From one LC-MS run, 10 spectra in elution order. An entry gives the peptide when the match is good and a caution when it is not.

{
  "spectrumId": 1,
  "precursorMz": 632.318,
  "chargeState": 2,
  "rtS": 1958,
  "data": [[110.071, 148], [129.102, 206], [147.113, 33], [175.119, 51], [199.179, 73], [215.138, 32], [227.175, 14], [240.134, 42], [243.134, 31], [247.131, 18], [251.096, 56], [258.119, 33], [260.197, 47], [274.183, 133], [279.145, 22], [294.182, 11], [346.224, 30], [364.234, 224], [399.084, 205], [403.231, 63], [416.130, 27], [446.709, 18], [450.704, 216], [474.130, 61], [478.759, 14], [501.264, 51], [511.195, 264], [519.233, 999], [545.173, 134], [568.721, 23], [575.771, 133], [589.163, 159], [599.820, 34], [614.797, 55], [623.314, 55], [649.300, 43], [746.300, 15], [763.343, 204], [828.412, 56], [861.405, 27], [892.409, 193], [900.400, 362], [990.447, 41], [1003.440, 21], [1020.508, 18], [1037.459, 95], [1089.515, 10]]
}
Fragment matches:
147.11,y1
260.20,y2
892.41,y8
446.71,y8^2
1020.51,y9
243.13,b2
1003.44,b9
129.10,y1-H2O
828.41,y8-CH4SO
215.14,a2
599.82,p-CH4SO^2
Top hit: LEKPASM(+15.99)DDIK at M+1 (unlikely, 35%); LEKP(+15.99)ASMDDIK at M+1 (unlikely, 5%); none of these (possible, 60%)

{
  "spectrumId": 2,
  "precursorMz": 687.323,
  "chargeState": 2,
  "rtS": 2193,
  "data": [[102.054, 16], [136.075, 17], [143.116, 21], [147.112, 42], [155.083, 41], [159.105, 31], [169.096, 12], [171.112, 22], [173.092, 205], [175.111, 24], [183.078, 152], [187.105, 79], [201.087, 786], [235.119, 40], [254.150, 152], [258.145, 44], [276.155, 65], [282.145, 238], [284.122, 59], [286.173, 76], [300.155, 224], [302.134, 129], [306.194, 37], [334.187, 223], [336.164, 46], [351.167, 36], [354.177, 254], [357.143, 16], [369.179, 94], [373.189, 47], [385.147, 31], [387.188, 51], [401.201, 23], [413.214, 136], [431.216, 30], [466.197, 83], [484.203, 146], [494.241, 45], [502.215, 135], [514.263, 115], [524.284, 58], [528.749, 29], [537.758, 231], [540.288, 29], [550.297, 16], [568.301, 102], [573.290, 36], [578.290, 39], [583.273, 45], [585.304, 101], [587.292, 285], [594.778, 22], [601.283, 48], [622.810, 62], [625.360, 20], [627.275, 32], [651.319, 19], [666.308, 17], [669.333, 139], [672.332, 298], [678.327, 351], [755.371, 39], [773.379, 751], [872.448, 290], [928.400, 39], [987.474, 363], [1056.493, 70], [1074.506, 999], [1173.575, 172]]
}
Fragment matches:
147.11,y1
276.16,y2
413.21,y3
514.26,y4
585.30,y5
672.33,y6
773.38,y7
872.45,y8
987.47,y9
494.24,y9^2
1074.51,y10
537.76,y10^2
1173.58,y11
587.29,y11^2
622.81,y12^2
201.09,b2
300.16,b3
387.19,b4
502.22,b5
601.28,b6
258.15,y2-H2O
755.37,y7-H2O
1056.49,y10-H2O
528.75,y10-H2O^2
578.29,y11-H2O^2
183.08,b2-H2O
282.15,b3-H2O
369.18,b4-H2O
484.20,b5-H2O
583.27,b6-H2O
102.05,a1
173.09,a2
573.29,a6
678.33,p-H2O^2
143.12,internal AV-CO
171.11,internal AV
284.12,internal VSD-H2O
302.13,internal VSD
401.20,internal VSDV
Top hit: EAVSDVTSATHEK (probable, 90%)

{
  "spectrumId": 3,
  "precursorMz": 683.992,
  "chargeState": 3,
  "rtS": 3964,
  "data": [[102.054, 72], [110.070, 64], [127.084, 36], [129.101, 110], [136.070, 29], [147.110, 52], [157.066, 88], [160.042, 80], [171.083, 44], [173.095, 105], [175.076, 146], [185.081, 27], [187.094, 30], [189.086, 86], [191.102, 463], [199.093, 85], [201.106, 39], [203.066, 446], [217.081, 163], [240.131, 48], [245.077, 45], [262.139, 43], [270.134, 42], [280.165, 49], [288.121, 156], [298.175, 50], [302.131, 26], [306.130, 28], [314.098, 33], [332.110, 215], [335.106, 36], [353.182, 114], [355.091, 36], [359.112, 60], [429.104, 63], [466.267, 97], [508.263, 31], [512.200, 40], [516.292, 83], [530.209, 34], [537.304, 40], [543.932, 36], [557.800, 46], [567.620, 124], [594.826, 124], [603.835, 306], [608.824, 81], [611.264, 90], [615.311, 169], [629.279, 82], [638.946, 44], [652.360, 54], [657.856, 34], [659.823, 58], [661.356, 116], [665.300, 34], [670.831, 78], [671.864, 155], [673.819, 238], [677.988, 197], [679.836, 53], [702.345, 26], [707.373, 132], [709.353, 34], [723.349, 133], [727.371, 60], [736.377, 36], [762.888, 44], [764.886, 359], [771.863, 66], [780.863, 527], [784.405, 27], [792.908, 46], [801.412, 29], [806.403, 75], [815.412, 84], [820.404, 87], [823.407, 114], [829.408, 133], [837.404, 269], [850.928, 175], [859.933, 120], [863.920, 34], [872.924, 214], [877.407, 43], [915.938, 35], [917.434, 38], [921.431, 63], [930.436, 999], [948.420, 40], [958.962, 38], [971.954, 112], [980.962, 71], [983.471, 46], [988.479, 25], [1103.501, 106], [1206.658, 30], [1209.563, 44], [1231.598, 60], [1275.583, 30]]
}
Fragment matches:
191.10,y2
306.13,y3
859.93,y16^2
203.07,b2
332.11,b3
530.21,b5
629.28,b6
983.47,b9
1209.56,b11
673.82,b12^2
723.35,b13^2
780.86,b14^2
837.40,b15^2
872.92,b16^2
930.44,b17^2
980.96,b18^2
173.10,y2-H2O
288.12,y3-H2O
1275.58,y12-H2O
702.35,y13-H2O^2
850.93,y16-H2O^2
915.94,y17-NH3^2
314.10,b3-H2O
512.20,b5-H2O
611.26,b6-H2O
665.30,b12-NH3^2
771.86,b14-H2O^2
863.92,b16-H2O^2
921.43,b17-H2O^2
971.95,b18-H2O^2
677.99,p-H2O^3
189.09,internal DT-CO
217.08,internal DT
245.08,internal DE
280.17,internal PTV-H2O
298.18,internal PTV
102.05,E immonium
110.07,H immonium
Top hit: SDEPTVKPEPEHVDIADTA (confident, 99%)

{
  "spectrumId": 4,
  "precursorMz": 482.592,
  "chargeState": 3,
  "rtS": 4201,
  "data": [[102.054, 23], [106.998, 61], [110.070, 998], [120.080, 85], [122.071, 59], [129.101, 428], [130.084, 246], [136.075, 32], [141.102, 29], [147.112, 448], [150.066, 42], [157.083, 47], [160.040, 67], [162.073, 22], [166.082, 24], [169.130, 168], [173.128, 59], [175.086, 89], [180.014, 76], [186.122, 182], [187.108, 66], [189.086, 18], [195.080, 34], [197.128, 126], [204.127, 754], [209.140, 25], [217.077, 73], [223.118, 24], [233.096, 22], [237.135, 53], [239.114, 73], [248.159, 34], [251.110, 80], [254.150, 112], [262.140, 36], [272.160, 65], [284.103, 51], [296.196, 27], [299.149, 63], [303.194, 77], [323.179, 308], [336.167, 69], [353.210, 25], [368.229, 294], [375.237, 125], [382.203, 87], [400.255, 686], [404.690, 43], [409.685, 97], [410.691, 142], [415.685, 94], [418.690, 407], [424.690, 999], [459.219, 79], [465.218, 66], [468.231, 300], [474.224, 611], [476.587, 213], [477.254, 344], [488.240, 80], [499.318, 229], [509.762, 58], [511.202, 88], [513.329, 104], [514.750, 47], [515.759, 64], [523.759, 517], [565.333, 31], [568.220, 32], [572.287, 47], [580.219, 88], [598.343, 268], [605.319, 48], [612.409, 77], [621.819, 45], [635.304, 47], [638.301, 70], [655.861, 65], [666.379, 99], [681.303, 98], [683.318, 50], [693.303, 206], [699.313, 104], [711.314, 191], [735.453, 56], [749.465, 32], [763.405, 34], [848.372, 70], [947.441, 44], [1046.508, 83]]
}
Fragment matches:
147.11,y1
400.26,y4
612.41,y6
749.47,y7
375.24,y7^2
239.11,b2
1046.51,b9
523.76,b9^2
572.29,b10^2
621.82,b11^2
129.10,y1-H2O
130.08,y1-NH3
186.12,y2-H2O
187.11,y2-NH3
514.75,b9-H2O^2
476.59,p-H2O^3
254.15,internal PVG
102.05,E immonium
110.07,H immonium
Top hit: HTM(+15.99)ES(-18.01)LHVIPVGK (unlikely, 30%); HTM(+15.99)E(-18.01)SLHVIPVGK (unlikely, 30%); HTM(+15.99)E(-18.01)SLHIVPVGK (unlikely, 20%); none of these (unlikely, 20%)

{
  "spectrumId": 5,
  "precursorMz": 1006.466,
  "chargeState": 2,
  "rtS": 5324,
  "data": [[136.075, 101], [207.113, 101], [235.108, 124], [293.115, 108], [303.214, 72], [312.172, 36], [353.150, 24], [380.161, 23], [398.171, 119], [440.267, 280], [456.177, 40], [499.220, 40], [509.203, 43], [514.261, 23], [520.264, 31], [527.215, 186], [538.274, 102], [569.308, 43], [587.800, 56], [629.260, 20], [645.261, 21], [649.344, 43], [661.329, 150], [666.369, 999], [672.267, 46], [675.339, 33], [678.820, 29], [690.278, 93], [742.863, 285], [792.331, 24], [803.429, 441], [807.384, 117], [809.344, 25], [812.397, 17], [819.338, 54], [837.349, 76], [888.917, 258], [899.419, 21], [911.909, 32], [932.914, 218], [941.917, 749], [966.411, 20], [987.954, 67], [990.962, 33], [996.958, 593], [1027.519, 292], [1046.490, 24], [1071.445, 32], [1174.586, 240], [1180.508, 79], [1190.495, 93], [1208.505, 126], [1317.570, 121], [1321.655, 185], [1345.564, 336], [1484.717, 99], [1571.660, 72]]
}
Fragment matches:
303.21,y2
666.37,y5
803.43,y6
1027.52,y8
514.26,y8^2
1174.59,y9
587.80,y9^2
1321.66,y10
661.33,y10^2
1484.72,y11
742.86,y11^2
807.38,y12^2
888.92,y13^2
235.11,b2
398.17,b3
527.22,b4
690.28,b5
837.35,b6
1071.45,b8
1208.51,b9
1345.56,b10
1571.66,b12
932.91,b14^2
649.34,y5-NH3
380.16,b3-H2O
509.20,b4-H2O
672.27,b5-H2O
819.34,b6-H2O
966.41,b7-H2O
1190.50,b9-H2O
207.11,a2
499.22,a4
1180.51,a9
1317.57,a10
996.96,p-H2O^2
293.12,internal YE
456.18,internal YEY
520.26,internal PEHR
136.08,Y immonium
Top hit: SFYEYFFSHHPEHRK at M+1 (confident, 99%)

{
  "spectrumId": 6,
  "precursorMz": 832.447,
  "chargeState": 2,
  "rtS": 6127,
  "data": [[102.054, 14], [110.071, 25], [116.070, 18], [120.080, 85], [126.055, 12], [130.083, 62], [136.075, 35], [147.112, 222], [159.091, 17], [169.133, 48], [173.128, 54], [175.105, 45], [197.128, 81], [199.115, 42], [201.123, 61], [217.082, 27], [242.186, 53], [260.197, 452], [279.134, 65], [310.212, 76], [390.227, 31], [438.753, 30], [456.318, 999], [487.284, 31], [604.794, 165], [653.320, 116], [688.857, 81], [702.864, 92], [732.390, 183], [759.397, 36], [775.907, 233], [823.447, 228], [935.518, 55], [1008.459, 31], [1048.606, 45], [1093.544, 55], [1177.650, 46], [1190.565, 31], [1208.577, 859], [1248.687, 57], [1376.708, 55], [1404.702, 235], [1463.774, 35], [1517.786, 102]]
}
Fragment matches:
147.11,y1
260.20,y2
456.32,y4
935.52,y8
1048.61,y9
1177.65,y10
1248.69,y11
1463.77,y14
732.39,y14^2
775.91,y15^2
201.12,b2
1208.58,b12
1404.70,b14
1517.79,b15
242.19,y2-H2O
1190.57,b12-H2O
173.13,a2
1376.71,a14
823.45,p-H2O^2
169.13,internal PV-CO
197.13,internal PV
310.21,internal PVL
102.05,E immonium
Top hit: LSGGTAELTQIDPVLK, carrying a sodium ion in place of a proton (+21.982 Da) at an undetermined site (probable, 90%)

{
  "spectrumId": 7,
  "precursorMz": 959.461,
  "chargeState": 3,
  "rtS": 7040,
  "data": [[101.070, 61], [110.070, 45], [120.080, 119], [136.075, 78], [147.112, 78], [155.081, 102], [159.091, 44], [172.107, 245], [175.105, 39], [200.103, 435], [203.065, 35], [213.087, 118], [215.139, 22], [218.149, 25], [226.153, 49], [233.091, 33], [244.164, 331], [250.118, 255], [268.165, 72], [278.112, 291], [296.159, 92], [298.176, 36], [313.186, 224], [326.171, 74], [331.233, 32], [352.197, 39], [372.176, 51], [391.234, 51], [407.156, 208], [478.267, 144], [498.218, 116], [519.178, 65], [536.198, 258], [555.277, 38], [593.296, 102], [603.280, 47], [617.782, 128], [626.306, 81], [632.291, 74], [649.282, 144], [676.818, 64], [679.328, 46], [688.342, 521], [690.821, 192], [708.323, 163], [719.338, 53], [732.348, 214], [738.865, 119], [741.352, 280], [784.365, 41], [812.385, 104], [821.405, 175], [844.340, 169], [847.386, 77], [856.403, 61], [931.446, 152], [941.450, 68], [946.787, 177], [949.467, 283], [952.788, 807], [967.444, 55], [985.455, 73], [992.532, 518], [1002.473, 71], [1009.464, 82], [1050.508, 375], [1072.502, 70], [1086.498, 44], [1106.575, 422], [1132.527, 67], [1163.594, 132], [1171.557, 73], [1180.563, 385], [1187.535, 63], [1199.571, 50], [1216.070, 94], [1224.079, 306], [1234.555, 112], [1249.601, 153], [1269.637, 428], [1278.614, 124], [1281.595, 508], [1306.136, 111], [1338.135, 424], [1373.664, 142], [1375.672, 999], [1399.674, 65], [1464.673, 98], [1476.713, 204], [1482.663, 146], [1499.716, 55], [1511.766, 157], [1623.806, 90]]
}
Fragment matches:
147.11,y1
244.16,y2
391.23,y3
478.27,y4
593.30,y5
708.32,y6
821.41,y7
949.47,y8
1050.51,y9
1163.59,y10
1278.61,y11
1375.67,y12
688.34,y12^2
1476.71,y13
738.87,y13^2
1623.81,y14
812.39,y14^2
1180.56,y20^2
1224.08,y21^2
1281.60,y22^2
1338.14,y23^2
1373.66,y24^2
200.10,b2
313.19,b3
1009.46,b9
1499.72,b13
856.40,b15^2
226.15,y2-H2O
931.45,y8-H2O
679.33,y12-H2O^2
1171.56,y20-H2O^2
1249.60,y22-CH4SO^2
1306.14,y23-CH4SO^2
296.16,b3-NH3
498.22,b5-NH3
1234.56,b11-NH3
617.78,b11-NH3^2
690.82,b12-H2O^2
1482.66,b13-NH3
741.35,b13-H2O^2
847.39,b15-H2O^2
1132.53,b20-H2O^2
101.07,a1
172.11,a2
952.79,p-H2O^3
203.07,internal DS
213.09,internal PD
215.14,internal IT
326.17,internal PDI
555.28,internal PDITQ
110.07,H immonium
120.08,F immonium
Top hit: QAIDSPM(+15.99)LHNQFTPDITQIDDSFPK at M+2 (likely, 70%); QAIDSP(+15.99)MLHNQFTPDITQIDDSFPK at M+2 (unlikely, 20%)

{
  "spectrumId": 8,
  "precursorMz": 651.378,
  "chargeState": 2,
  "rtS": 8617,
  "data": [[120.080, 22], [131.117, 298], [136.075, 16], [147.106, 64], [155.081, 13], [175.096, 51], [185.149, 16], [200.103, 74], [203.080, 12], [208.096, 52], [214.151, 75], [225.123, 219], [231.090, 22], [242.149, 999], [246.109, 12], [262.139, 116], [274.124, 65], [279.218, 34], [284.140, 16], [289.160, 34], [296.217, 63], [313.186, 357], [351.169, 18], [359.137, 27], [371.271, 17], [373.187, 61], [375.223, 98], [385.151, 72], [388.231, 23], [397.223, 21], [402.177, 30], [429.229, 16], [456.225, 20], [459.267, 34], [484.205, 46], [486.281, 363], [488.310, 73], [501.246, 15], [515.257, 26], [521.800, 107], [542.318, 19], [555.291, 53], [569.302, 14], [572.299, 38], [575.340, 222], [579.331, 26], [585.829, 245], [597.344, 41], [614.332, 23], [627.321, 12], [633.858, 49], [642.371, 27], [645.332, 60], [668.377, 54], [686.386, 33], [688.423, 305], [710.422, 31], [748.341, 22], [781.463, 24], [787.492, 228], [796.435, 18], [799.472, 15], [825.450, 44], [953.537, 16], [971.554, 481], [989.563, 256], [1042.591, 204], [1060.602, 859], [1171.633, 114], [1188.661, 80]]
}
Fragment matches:
262.14,y2
375.22,y3
488.31,y4
575.34,y5
688.42,y6
787.49,y7
989.56,y8
1060.60,y9
1188.66,y10
242.15,b2
313.19,b3
515.26,b4
614.33,b5
971.55,y8-H2O
486.28,y8-H2O^2
1042.59,y9-H2O
521.80,y9-H2O^2
1171.63,y10-NH3
585.83,y10-H2O^2
225.12,b2-NH3
796.44,b7-H2O
642.37,p-H2O^2
200.10,internal QA
373.19,internal AW(+15.99)V
402.18,internal QAW(+15.99)
501.25,internal QAW(+15.99)V
Top hit: IQAW(+15.99)VLSLLDK (probable, 90%)

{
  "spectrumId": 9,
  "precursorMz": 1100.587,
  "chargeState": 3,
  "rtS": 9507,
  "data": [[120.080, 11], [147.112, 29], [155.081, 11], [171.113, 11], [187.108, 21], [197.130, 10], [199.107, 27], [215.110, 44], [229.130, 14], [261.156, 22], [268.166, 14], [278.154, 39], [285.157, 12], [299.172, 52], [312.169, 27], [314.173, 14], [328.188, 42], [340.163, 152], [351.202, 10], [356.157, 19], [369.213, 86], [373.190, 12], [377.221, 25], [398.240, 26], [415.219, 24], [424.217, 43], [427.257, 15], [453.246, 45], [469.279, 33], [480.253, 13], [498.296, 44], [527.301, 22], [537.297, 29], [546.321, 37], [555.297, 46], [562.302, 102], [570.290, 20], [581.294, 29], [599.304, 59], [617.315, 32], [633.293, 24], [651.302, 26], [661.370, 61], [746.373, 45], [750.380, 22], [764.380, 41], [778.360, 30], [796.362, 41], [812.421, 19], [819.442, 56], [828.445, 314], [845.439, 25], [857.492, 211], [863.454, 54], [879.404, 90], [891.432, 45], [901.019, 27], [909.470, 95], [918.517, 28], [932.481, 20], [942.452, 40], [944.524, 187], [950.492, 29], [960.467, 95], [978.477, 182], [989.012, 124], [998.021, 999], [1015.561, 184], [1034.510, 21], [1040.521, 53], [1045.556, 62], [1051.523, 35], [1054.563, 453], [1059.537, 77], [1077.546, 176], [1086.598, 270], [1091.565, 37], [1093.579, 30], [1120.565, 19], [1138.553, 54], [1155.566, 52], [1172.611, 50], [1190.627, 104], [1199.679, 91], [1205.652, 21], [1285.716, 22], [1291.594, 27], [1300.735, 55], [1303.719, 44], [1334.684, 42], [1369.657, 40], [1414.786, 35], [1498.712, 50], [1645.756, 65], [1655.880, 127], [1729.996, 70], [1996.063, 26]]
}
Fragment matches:
147.11,y1
278.15,y2
377.22,y3
562.30,y5
661.37,y6
857.49,y8
944.52,y9
1015.56,y10
1086.60,y11
1199.68,y12
1300.74,y13
1414.79,y14
1655.88,y17
828.45,y17^2
998.02,y21^2
1054.56,y22^2
328.19,b3
415.22,b4
617.32,b6
764.38,b7
879.40,b8
978.48,b9
1077.55,b10
1190.63,b11
1303.72,b12
819.44,y17-H2O^2
989.01,y21-H2O^2
1045.56,y22-H2O^2
599.30,b6-H2O
746.37,b7-H2O
960.47,b9-H2O
1059.54,b10-H2O
1172.61,b11-H2O
1285.72,b12-H2O
187.11,a2
155.08,internal PG
197.13,internal PV
268.17,internal LPG
285.16,internal VGQ
314.17,internal DVV
340.16,internal PGGQ
356.16,internal PGSN
427.26,internal DVVI
570.29,internal PGSNTL
120.08,F immonium
Top hit: DVLSTTFDVVILPGGQPGSNTLAASPVVGQVMK at M+2 (confident, 99%)

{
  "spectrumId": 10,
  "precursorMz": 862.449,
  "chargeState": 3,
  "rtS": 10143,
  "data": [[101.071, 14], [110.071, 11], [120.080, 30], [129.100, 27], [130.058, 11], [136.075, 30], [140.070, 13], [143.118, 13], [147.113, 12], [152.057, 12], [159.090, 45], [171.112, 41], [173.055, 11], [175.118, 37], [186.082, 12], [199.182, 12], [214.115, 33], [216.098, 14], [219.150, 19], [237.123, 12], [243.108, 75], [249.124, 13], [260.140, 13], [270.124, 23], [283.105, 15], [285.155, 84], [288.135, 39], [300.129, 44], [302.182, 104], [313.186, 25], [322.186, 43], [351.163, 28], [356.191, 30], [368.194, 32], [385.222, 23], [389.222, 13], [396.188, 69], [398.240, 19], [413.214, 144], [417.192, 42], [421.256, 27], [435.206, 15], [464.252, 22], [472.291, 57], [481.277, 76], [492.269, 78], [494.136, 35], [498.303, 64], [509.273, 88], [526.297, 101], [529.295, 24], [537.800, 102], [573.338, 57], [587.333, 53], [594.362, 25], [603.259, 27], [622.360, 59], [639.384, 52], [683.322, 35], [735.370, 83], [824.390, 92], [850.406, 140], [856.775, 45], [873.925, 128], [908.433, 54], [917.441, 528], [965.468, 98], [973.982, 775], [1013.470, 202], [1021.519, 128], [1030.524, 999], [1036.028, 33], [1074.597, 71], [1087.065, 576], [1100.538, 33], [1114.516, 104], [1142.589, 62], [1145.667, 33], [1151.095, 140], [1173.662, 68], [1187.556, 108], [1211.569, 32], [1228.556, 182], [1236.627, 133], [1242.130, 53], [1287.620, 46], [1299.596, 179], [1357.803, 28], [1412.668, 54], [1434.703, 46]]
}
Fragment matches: nothing assigned
Top hit: unidentified

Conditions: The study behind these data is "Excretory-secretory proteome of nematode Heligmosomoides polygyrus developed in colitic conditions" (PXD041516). In terms of species, the sample is from Heligmosomoides polygyrus bakeri. Experimental condition: material: excretory-secretory products; time: L4 stage (6 days post infection). Proteolysis: trypsin. Mass spectrometer: LTQ Orbitrap Elite.